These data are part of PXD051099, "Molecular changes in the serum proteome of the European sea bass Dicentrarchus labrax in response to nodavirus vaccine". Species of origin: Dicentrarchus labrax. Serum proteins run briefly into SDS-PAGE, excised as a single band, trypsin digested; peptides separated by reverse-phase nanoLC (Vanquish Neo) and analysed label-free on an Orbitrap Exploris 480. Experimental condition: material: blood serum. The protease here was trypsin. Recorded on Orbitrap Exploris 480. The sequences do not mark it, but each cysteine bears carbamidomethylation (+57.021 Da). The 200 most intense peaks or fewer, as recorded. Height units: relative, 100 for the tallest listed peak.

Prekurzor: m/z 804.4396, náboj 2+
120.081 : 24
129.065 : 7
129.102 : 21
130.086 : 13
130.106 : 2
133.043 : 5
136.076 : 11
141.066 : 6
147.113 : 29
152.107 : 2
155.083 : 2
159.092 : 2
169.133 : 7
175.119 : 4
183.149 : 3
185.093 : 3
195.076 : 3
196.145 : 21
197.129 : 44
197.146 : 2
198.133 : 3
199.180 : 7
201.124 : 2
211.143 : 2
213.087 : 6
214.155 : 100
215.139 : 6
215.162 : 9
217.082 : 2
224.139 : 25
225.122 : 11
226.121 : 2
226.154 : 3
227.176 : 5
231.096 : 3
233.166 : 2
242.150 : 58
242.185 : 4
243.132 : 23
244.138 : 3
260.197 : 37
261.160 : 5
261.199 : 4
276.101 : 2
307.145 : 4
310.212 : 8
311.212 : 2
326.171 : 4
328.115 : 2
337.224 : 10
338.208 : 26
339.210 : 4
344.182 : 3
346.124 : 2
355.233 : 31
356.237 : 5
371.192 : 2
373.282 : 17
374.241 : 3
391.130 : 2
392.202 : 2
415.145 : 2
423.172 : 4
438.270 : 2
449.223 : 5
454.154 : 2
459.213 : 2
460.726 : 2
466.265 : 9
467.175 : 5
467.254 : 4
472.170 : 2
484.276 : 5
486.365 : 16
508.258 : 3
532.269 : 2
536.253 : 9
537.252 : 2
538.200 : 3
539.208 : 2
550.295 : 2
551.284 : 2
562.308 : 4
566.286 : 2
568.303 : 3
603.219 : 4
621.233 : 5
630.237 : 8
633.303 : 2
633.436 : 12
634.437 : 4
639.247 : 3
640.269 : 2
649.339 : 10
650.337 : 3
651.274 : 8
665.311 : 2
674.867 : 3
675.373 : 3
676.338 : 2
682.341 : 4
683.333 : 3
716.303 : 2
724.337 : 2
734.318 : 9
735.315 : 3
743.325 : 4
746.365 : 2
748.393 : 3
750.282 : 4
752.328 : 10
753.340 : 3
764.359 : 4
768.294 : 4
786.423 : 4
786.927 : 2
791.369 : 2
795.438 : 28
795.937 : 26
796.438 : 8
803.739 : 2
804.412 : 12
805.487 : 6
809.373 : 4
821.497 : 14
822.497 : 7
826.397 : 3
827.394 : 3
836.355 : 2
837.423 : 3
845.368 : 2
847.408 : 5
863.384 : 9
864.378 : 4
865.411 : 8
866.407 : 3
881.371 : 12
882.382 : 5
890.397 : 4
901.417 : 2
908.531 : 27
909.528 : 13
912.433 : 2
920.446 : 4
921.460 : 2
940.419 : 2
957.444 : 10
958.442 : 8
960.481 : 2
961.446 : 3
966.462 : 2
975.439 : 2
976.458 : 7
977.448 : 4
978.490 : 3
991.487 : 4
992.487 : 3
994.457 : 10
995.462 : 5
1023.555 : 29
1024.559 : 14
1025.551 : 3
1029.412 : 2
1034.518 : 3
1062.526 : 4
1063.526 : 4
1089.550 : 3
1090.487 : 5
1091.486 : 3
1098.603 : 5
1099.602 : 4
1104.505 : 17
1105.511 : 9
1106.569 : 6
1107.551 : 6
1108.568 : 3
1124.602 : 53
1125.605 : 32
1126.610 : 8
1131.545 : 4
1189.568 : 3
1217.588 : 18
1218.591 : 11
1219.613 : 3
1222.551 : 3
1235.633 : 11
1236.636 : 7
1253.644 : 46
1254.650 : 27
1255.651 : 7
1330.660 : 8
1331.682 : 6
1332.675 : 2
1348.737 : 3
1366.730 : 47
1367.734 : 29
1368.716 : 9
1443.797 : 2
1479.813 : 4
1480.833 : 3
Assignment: QLLETDSGMFLILK, 0.99
Mods: none
Theoretical neutral mass: 1606.8640 Da
Bond coverage: 12 of 13
Organism: Dicentrarchus labrax
Neutral mass: 1606.865 Da
Order taken from the database: G8-M9
Ions assigned:
| m/z | ion |
|---|---|
| 214.155 | a2 |
| 242.150 | b2 |
| 1124.602 | y10 |
| 1366.730 | y12 |
| 1253.644 | y11 |
| 260.197 | y2 |
| 1125.605 | y10 13C |
| 355.233 | b3 |
| 1023.555 | y9 |
| 147.113 | y1 |
| 1367.734 | y12 13C |
| 795.438 | prec-H2O^2 |
| 1254.650 | y11 13C |
| 908.531 | y8 |
| 338.208 | b3-NH3 |
| 795.937 | prec-H2O^2 13C |
| 224.139 | b2-H2O |
| 120.081 | immonium F |
| 243.132 | LE internal |
| 129.102 | y1-H2O |
| 1217.588 | b11-H2O |
| 1104.505 | b10-H2O |
| 373.282 | y3 |
| 486.365 | y4 |
| 821.497 | y7 |
| 1024.559 | y9 13C |
| 130.086 | y1-NH3 |
| 909.528 | y8 13C |
| 633.436 | y5 |
| 1218.591 | b11-H2O 13C |
| 225.122 | b2-NH3 |
| 1235.633 | y11-H2O |
| 337.224 | b3-H2O |
| 957.444 | b9-H2O |
| 466.265 | b4-H2O |
| 1105.511 | b10-H2O 13C |
| 958.442 | b9-H2O 13C |
| 1126.610 | y10 13C2 |
| 796.438 | prec-H2O^2 13C2 |
| 199.180 | LL-CO internal |
| 1255.651 | y11 13C2 |
| 1236.636 | y11-H2O 13C |
| 822.497 | y7 13C |
| 215.139 | LE-CO internal |
| 213.087 | ET-H2O internal |
| 227.176 | LL internal |
| 261.160 | FL internal |
| 356.237 | b3 13C |
| 484.276 | b4 |
| 449.223 | GMFL internal |
| 467.254 | b4-NH3 |
| 423.172 | SGMF internal |
| 1479.813 | y13 |
| 326.171 | LET-H2O internal |
| 682.341 | b6-H2O |
| 242.185 | y2-H2O |
| 634.437 | y5 13C |
| 261.199 | y2 13C |
| 339.210 | b3-NH3 13C |
| 826.397 | b8-H2O |
| 244.138 | LE internal 13C |
| 344.182 | LET internal |
| 568.303 | b5-NH3 |
| 675.373 | y12-H2O^2 13C |
| 674.867 | y12-H2O^2 |
| 827.394 | b8-H2O 13C |
| 374.241 | FLI internal |
| 231.096 | ET internal |
| 328.115 | ETD-H2O internal |
| 233.166 | FL-CO internal |
| 217.082 | TD internal |
| 130.106 | y1-H2O 13C |
| 392.202 | MFL internal |
| 391.130 | DSGM internal |
| 276.101 | SGM internal |
| 346.124 | ETD internal |
| 975.439 | b9 |